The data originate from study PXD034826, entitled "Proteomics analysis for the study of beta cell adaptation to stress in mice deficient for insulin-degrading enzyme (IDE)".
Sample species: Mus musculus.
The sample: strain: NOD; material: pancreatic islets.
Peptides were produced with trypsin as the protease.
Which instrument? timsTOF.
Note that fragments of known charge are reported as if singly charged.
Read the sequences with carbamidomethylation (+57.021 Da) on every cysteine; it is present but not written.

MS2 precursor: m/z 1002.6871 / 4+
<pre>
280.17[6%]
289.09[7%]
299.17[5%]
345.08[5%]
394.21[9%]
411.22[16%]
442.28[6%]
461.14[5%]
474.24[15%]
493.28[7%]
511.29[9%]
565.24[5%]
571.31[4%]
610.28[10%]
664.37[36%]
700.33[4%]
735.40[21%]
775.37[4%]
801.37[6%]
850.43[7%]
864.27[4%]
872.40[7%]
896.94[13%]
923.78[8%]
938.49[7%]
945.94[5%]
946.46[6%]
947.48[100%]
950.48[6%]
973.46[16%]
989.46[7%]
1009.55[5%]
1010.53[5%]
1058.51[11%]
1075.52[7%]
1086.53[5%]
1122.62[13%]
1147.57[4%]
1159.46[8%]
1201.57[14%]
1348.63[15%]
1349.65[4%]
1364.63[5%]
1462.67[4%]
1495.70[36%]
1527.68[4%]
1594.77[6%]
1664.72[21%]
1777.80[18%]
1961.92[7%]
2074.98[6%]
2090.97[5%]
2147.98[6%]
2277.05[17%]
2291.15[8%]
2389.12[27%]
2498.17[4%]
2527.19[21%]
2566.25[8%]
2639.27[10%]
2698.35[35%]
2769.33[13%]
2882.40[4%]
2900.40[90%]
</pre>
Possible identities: unassigned
Observed mass: 4006.719 Da